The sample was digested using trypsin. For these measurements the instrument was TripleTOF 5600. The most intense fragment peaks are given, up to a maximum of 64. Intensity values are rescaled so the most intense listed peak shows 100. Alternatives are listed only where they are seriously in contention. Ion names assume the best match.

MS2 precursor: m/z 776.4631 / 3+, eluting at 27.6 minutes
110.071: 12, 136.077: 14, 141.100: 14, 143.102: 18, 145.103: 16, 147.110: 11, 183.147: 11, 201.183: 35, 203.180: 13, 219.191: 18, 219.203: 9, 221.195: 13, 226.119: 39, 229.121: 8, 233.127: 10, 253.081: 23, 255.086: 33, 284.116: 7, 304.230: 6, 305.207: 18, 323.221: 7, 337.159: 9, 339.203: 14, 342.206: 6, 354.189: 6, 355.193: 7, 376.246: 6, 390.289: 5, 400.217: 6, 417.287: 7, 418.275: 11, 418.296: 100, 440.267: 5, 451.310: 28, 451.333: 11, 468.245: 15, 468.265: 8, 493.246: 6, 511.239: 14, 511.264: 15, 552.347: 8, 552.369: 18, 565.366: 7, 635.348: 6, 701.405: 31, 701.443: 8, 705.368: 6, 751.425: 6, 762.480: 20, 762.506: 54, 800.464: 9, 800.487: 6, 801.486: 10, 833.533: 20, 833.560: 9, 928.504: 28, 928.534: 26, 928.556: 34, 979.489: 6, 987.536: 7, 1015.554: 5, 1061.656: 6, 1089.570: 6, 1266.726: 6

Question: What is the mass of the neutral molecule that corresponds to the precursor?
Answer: 2326.367 Da, obtained as 3 × (m/z − 1.00728).

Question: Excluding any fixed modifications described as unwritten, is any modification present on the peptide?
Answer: Yes, specifically an iTRAQ 8-plex tag on the N-terminus and an iTRAQ 8-plex tag on K16.

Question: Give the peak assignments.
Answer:
y1 +K[+304.2054]	451.310
y2 +T	552.369
y4 +PI	762.506
y5 +A	833.533
y7 +EV	1061.656
b1 +[+304.2054]-L	418.296
b4 +PGE	701.405
b5 +V	800.487
b6 +Q	928.534
b9 +PQL	1266.726
internal PQL	339.203
internal PQLE	468.245

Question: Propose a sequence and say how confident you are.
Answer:
  [+304.2054]-LPGEVQPQLEVAPITK[+304.2054] (0.99)

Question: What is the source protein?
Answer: Enhancer of mRNA-decapping protein 4 WD40 repeat region domain-containing protein (Ahy_B01g051986, A0A445ANH3), residues 199 to 214.

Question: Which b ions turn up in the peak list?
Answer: b1, b4, b5, b6 and b9.

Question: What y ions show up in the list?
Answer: y1, y2, y4, y5 and y7.

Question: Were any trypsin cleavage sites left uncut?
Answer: Zero missed sites.